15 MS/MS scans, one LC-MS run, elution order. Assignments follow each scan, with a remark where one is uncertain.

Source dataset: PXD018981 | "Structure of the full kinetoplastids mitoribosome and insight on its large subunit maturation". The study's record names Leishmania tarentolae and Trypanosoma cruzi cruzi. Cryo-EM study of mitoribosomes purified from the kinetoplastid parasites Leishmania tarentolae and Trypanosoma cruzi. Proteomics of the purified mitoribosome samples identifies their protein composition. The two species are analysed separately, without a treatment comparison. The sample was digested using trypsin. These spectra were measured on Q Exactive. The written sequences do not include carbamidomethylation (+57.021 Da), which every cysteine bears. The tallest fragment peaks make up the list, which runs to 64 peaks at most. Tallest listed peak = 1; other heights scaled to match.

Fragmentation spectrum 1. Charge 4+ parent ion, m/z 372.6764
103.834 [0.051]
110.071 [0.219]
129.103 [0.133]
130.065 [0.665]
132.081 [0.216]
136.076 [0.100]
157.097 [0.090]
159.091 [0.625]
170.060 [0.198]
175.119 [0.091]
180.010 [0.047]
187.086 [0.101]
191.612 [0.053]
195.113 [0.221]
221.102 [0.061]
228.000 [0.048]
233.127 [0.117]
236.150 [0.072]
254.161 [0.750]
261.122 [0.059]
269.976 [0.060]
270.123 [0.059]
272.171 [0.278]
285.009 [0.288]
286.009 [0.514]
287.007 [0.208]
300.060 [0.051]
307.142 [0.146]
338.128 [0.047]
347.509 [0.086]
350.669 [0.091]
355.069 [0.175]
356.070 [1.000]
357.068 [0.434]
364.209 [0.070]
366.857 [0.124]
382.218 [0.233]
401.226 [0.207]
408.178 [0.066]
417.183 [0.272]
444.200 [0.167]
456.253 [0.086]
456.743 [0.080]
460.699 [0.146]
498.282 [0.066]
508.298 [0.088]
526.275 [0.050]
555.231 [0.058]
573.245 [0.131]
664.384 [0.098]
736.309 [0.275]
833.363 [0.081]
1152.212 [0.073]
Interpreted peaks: 254.161 b2, 159.091 immonium W, 736.309 y5, 417.183 y6²⁺, 382.218 b3, 110.071 immonium H, 444.200 y3, 307.142 y2, 460.699 y7²⁺, 129.103 y1-H2O, 573.245 y4, 136.076 immonium Y, 833.363 y6, 236.150 b2-H2O, 364.209 b3-H2O, 408.178 y6-H2O²⁺, 555.231 y4-H2O, 191.612 b3²⁺
Ranking:
* RPQWSPYEHCK (0.99)

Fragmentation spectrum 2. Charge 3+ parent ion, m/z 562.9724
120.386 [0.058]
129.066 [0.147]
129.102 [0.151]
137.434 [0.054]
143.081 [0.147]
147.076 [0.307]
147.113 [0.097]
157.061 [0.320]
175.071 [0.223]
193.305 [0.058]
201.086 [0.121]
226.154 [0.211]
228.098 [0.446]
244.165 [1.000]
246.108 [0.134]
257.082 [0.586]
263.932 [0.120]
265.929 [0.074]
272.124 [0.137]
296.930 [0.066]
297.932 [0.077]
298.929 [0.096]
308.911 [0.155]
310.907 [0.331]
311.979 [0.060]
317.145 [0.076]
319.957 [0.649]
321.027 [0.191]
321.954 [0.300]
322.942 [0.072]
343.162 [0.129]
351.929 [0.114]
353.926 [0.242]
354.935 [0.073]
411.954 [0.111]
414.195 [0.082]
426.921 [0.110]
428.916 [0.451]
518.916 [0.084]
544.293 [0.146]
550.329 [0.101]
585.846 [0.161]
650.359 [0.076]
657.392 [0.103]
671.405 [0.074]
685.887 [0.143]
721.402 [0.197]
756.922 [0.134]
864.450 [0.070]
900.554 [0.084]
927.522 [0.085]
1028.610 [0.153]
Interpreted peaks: 244.165 y2, 228.098 b3-H2O, 157.061 b2-H2O, 147.076 a2, 175.071 b2, 226.154 y2-H2O, 721.402 y14²⁺, 585.846 y11²⁺, 1028.610 y9, 129.102 y1-H2O, 685.887 y13²⁺, 272.124 int AAE, 246.108 b3, 756.922 y15²⁺, 343.162 int AAAE, 550.329 y10²⁺, 147.113 y1, 900.554 y8, 317.145 b4, 650.359 y12²⁺, 671.405 y6
Ranking:
* SSAAAEAAQTKVQSIPK (0.99)

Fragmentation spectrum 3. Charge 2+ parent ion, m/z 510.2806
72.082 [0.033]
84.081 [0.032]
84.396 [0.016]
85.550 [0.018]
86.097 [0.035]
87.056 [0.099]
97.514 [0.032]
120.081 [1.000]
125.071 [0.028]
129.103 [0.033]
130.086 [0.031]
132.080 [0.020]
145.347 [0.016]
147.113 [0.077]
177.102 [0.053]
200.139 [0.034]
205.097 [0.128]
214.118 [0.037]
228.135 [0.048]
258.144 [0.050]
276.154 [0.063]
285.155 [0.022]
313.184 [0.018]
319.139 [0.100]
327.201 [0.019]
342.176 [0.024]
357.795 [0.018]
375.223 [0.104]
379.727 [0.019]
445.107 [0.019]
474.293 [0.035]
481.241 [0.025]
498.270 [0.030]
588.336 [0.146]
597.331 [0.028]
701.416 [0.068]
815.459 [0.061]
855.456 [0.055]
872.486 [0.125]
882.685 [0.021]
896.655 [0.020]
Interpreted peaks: 120.081 immonium F, 588.336 y5, 205.097 b2, 872.486 y8, 375.223 y3, 319.139 b3, 87.056 immonium N, 147.113 y1, 701.416 y6, 276.154 y2, 815.459 y7, 855.456 y8-NH3, 177.102 a2, 258.144 y2-H2O, 228.135 int NI, 214.118 int NV, 474.293 y4, 86.097 immonium L/I, 200.139 int NI-CO, 129.103 y1-H2O, 72.082 immonium V, 84.081 immonium K-NH3, 130.086 y1-NH3, 342.176 int NIN, 285.155 int GNI, 327.201 int INV, 313.184 int NVV
Ranking:
* FGNINVVEK (0.99)

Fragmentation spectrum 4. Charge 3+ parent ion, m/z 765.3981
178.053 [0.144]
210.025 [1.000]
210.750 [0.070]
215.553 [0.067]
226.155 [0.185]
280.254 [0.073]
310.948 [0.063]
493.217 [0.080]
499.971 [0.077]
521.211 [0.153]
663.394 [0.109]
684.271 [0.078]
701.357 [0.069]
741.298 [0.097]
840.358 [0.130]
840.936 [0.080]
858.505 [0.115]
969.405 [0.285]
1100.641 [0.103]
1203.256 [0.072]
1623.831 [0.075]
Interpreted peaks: 969.405 b9, 521.211 b5, 840.358 b8, 858.505 y8, 663.394 y12²⁺, 1100.641 y10, 741.298 b7, 493.217 a5, 684.271 b6
Ranking:
* (-17.03)-QGSQHYGVEPKLEAGKDVQLK (0.90)

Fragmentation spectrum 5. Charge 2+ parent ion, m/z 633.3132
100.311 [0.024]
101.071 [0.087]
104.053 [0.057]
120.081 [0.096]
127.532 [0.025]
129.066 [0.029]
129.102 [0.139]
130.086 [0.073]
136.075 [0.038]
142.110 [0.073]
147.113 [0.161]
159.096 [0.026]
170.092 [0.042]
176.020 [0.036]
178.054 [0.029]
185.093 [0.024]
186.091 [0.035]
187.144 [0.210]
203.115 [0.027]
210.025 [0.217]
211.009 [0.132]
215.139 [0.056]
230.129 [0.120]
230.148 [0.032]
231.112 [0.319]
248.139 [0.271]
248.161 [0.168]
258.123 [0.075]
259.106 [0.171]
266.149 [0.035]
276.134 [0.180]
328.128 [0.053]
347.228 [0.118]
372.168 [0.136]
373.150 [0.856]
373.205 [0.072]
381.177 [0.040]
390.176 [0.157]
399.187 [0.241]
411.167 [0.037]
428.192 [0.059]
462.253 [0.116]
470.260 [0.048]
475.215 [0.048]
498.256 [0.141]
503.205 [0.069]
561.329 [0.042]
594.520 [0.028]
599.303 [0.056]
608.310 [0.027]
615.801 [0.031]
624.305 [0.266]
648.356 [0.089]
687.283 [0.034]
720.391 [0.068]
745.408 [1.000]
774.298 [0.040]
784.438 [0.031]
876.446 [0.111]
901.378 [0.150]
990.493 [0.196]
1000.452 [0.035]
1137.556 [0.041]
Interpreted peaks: 745.408 y7, 373.150 b3-NH3, 248.139 a2, 624.305 precursor-H2O²⁺, 399.187 int PSVD, 990.493 y9, 276.134 b2, 259.106 b2-NH3, 248.161 y2, 147.113 y1, 390.176 b3, 901.378 b8-H2O, 498.256 int PSVDV, 129.102 y1-H2O, 372.168 b3-H2O, 347.228 y3, 462.253 y4, 876.446 y8, 120.081 immonium F, 648.356 y6, 101.071 a1, 258.123 b2-H2O, 130.086 y1-NH3, 373.205 y7²⁺, 503.205 b4-H2O, 104.053 immonium M, 599.303 int PSVDVT, 561.329 y5, 1137.556 y10, 1000.452 b9-H2O, 687.283 b6-H2O, 230.148 y2-H2O, 185.093 int PS
Ranking:
* QFNMPSVDVTK (0.99)

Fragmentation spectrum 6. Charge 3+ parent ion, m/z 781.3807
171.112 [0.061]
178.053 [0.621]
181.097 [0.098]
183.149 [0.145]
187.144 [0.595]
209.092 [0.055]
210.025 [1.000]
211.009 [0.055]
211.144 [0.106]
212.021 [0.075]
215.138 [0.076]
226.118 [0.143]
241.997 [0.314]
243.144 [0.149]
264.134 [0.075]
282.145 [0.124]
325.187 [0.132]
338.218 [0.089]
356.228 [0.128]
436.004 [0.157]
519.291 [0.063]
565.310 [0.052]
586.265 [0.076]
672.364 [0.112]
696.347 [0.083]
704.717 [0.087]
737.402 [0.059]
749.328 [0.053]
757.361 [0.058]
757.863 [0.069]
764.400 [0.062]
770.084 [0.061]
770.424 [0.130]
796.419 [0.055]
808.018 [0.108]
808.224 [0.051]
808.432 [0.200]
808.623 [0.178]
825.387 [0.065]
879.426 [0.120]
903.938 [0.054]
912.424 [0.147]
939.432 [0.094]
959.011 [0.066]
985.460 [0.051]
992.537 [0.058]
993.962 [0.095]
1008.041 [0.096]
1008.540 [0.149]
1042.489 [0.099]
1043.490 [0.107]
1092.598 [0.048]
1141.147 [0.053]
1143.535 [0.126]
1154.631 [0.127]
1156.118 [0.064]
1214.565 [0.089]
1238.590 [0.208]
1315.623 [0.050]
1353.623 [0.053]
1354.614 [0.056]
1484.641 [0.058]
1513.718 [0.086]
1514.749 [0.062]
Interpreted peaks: 1238.590 y11, 243.144 b2, 912.424 y16²⁺, 226.118 b2-NH3, 356.228 b3, 993.962 y17²⁺, 939.432 y8, 338.218 b3-H2O, 696.347 y6, 825.387 y7, 519.291 b4, 1484.641 y13, 1354.614 y12+i, 1353.623 y12, 565.310 y5
Ranking:
* NKLYPNKMDPTTNEMGSVFR (0.99)

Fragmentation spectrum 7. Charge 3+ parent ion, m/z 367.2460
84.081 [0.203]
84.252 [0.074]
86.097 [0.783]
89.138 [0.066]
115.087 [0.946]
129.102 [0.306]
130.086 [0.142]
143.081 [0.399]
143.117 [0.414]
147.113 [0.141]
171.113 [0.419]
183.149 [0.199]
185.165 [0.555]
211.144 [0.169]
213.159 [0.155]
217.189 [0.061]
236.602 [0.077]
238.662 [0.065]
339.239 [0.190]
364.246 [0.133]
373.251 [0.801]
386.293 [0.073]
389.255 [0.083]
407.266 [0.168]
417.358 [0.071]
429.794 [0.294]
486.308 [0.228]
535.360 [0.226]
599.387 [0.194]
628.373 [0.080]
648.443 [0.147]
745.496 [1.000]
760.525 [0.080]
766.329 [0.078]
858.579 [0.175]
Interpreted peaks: 745.496 y6, 115.087 a2, 373.251 y6²⁺, 86.097 immonium L/I, 185.165 int VL-CO, 171.113 int AV, 143.117 int AV-CO, 143.081 b2, 129.102 y1-H2O, 429.794 y7²⁺, 486.308 int PLKF, 535.360 y4, 84.081 immonium K-NH3, 183.149 int LP-CO, 599.387 int PLKFL, 339.239 int PLK, 858.579 y7, 211.144 int LP, 407.266 y3, 213.159 int VL, 648.443 y5, 130.086 y1-NH3, 147.113 y1, 389.255 y3-H2O
Ranking:
* AAVLPLKFLK (0.99)

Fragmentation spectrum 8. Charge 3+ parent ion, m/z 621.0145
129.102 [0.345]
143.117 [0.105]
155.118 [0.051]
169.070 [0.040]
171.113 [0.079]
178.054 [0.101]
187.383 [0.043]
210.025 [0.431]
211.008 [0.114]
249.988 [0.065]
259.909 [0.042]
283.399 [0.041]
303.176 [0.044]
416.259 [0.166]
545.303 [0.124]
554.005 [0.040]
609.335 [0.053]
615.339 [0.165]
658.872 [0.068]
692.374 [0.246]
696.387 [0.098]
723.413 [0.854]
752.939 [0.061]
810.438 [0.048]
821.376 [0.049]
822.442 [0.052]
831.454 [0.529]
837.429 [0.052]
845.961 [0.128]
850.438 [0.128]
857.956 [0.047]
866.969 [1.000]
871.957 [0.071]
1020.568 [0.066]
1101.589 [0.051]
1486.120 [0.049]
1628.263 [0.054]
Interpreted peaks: 866.969 y17²⁺, 723.413 y14²⁺, 831.454 y16²⁺, 692.374 y6, 416.259 y4, 615.339 precursor-NH3³⁺, 850.438 y8, 545.303 y5, 143.117 int AV-CO, 171.113 int AV, 658.872 b13²⁺, 822.442 y16-H2O²⁺, 1101.589 y11-H2O, 857.956 y17-H2O²⁺, 303.176 y3
Ranking:
* KATDVRAVGLSAFELAGR (0.99)

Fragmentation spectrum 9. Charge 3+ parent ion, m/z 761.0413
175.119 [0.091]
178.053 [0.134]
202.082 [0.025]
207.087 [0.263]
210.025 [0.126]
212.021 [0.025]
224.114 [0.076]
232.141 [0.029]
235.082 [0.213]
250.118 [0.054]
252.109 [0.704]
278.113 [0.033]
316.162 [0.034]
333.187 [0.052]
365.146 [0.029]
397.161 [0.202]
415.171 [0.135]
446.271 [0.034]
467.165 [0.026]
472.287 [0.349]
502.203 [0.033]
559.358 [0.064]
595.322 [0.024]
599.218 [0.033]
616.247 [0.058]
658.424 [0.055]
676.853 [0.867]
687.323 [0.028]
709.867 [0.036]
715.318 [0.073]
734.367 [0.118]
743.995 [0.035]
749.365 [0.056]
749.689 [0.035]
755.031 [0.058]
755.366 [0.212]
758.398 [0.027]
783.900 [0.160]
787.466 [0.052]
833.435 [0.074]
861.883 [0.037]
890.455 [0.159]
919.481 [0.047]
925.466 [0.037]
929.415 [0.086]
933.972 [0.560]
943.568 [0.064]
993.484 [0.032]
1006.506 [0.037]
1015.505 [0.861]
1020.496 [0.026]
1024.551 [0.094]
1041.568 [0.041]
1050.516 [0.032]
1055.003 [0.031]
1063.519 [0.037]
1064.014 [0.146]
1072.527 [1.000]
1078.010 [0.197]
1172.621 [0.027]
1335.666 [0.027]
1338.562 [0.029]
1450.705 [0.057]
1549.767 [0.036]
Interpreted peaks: 1072.527 y18²⁺, 676.853 y11²⁺, 1015.505 y17²⁺, 252.109 b2, 933.972 y16²⁺, 472.287 y8²⁺, 235.082 b2-NH3, 755.366 precursor-NH3³⁺, 397.161 b3-H2O, 783.900 y13²⁺, 890.455 y15²⁺, 1064.014 y18-NH3²⁺, 415.171 b3, 734.367 y12²⁺, 175.119 y1, 929.415 b8, 224.114 a2, 833.435 y14²⁺, 715.318 b6, 559.358 y5, 943.568 y8, 616.247 b5, 755.031 precursor-H2O³⁺, 1450.705 y12-NH3, 658.424 y6, 250.118 int NY-CO, 787.466 y7, 333.187 y3, 1041.568 y9-NH3, 1063.519 y18-H2O²⁺, 925.466 y16-NH3²⁺, 861.883 b14²⁺, 1006.506 y17-H2O²⁺, 1549.767 y13-NH3, 316.162 y3-NH3, 446.271 y4, 599.218 b5-NH3, 502.203 b4, 278.113 int NY, 232.141 y2, 365.146 int NYS, 687.323 a6, 1335.666 y11-NH3, 202.082 int SN, 595.322 y10²⁺
Ranking:
* HNYSNVVDYMDREVLLTGR (0.99)

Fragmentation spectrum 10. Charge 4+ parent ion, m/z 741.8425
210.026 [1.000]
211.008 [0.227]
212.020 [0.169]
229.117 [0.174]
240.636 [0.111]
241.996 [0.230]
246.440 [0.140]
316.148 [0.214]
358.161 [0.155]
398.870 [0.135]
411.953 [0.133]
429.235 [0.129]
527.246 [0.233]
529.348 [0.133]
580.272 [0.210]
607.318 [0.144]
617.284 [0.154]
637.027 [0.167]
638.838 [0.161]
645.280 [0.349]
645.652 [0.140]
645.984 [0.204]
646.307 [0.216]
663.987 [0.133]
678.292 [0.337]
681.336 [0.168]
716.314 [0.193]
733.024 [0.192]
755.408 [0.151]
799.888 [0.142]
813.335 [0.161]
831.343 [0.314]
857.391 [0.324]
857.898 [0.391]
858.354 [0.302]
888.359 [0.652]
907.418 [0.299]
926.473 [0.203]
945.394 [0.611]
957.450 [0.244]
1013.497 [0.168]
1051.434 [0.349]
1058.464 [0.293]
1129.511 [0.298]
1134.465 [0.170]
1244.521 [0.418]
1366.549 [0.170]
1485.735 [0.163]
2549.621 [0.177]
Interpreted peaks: 888.359 b10, 945.394 y8, 1244.521 y11, 857.898 y15²⁺+i, 645.280 b7, 1051.434 b11, 678.292 y12-NH3²⁺, 857.391 y15²⁺, 831.343 b9, 858.354 y7, 1129.511 y10, 1058.464 y9, 957.450 y17²⁺, 527.246 y4, 316.148 int TVD, 716.314 b8, 229.117 int DI, 1366.549 b14, 1134.465 b12-H2O, 813.335 b9-H2O, 617.284 b13-H2O²⁺, 799.888 y14²⁺
Ranking:
* KASDGADADGYTVDILQDALSSEDNEKH (0.90)

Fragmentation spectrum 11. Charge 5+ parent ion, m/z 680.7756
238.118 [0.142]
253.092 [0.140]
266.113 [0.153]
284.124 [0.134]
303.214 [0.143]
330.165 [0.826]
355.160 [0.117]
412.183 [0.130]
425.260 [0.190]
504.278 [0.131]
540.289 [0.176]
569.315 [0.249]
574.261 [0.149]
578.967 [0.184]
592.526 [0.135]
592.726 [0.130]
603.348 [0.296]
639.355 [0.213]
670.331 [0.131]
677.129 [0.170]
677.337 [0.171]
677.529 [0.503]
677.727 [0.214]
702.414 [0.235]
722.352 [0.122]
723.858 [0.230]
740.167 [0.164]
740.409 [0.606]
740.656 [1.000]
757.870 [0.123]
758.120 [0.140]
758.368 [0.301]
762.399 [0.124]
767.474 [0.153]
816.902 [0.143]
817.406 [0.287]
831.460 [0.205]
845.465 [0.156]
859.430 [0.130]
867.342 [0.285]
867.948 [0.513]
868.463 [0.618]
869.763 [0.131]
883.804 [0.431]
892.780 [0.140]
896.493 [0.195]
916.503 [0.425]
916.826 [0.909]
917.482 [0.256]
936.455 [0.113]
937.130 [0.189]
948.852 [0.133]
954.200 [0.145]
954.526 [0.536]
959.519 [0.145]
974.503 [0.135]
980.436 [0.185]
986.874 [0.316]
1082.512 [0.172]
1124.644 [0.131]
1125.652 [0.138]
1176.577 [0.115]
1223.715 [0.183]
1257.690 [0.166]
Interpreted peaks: 330.165 b3, 867.948 y14²⁺, 917.482 y15²⁺, 702.414 b13²⁺, 639.355 y5, 896.493 y7, 425.260 y3, 578.967 y14³⁺, 540.289 y4, 1257.690 y10, 859.430 y14-NH3²⁺, 762.399 y12²⁺
Ranking:
* SEILPLVIRPPTSYVPNHETFLEKVDIHR (0.90)

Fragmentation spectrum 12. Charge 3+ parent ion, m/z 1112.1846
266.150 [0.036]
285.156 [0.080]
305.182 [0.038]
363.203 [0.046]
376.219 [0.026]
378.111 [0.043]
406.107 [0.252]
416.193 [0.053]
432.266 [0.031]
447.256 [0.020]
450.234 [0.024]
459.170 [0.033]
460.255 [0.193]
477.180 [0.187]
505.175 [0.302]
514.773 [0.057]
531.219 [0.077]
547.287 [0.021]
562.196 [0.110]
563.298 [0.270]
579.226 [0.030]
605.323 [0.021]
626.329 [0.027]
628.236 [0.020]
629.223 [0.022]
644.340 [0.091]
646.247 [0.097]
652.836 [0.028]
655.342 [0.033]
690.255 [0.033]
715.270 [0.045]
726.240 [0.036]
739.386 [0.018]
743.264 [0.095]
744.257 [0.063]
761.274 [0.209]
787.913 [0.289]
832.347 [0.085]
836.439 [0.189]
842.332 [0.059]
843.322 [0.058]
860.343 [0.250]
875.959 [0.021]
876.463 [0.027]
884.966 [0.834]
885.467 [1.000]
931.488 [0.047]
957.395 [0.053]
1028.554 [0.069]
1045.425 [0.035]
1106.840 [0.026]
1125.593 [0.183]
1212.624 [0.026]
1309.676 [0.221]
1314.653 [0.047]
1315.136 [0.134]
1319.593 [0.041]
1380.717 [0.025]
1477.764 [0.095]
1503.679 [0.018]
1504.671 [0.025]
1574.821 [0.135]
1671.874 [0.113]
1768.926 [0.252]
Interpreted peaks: 885.467 y20²⁺+i, 884.966 y20²⁺, 787.913 y18²⁺, 563.298 y13²⁺, 1768.926 y20, 1309.676 y15, 460.255 int PPPPA, 836.439 y19²⁺, 1125.593 y13, 1574.821 y18, 1671.874 y19, 646.247 int PGFNDD, 1477.764 y17, 285.156 int VGQ, 531.219 int PGFND, 514.773 y12²⁺, 416.193 int PGFN, 931.488 y11, 363.203 int PPPA, 305.182 y3, 266.150 int PPA, 690.255 b6-NH3, 655.342 y15²⁺, 579.226 b5, 876.463 y20-H2O²⁺+i, 1212.624 y14, 376.219 y4, 1380.717 y16, 450.234 int PPAPS, 875.959 y20-H2O²⁺, 547.287 int PPPAPS, 605.323 y7, 447.256 y5, 739.386 y17²⁺
Ranking:
* CDFVGQPGFNDDDVPPPPAPSPPPSAASAAASAK (0.90)

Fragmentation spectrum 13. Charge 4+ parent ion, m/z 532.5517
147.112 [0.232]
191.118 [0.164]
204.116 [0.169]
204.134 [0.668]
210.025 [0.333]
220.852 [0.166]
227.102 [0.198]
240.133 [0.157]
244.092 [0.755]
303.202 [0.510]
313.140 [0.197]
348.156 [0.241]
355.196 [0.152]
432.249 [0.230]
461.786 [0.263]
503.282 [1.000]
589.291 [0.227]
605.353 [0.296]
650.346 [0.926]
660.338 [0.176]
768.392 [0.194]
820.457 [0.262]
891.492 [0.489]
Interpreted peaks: 503.282 y5, 650.346 y6, 244.092 b3, 204.134 y2, 303.202 y3, 891.492 y9, 820.457 y8, 348.156 int FAE, 147.112 y1, 432.249 y4, 227.102 int PE, 768.392 b8, 355.196 int PEK
Ranking:
* AGDAPEKVLQKVAAVFAEVGK (0.99)

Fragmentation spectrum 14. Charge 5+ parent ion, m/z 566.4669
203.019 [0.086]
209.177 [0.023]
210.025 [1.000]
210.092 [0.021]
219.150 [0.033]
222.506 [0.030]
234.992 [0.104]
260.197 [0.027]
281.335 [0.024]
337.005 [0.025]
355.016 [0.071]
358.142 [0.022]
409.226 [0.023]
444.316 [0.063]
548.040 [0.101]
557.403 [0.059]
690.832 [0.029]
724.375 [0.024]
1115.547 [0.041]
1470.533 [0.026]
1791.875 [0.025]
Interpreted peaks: 444.316 y4, 557.403 y5, 1115.547 b9, 260.197 y2
Ranking:
* NVDIPHYYLFEECCADNMLALIK (0.60)

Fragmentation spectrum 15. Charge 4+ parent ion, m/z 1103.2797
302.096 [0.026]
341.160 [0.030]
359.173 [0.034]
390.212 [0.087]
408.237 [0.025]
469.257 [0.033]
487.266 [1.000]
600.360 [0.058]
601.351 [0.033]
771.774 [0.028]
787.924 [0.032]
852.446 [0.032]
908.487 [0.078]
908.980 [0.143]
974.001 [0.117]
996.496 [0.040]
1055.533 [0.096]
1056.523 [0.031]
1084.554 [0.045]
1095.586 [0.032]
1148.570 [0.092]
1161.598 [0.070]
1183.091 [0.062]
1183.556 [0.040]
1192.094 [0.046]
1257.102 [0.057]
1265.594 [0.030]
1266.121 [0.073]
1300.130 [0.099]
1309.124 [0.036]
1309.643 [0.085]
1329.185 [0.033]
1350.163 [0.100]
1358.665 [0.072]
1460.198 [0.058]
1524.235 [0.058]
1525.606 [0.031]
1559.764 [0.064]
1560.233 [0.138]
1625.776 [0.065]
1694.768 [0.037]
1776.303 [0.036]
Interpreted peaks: 487.266 y4, 974.001 b17²⁺, 1350.163 b24-NH3²⁺, 1300.130 b23-H2O²⁺, 1055.533 b18²⁺, 1148.570 b20²⁺, 390.212 y3, 908.487 b16²⁺, 1358.665 b24²⁺, 1161.598 y10, 1559.764 b28²⁺, 1183.091 b21-H2O²⁺, 1524.235 b27²⁺, 600.360 y5, 1257.102 b22-NH3²⁺, 1192.094 b21²⁺, 996.496 b9, 1183.556 b21-NH3²⁺, 1694.768 y15, 1309.124 b23²⁺, 469.257 y4-H2O, 1095.586 b10, 341.160 int PWG, 1265.594 b22²⁺, 302.096 int GED
Ranking:
* TAIRDENPVVVLEHELMYGESFSVSDEAMGEDFLIPWGK (0.90)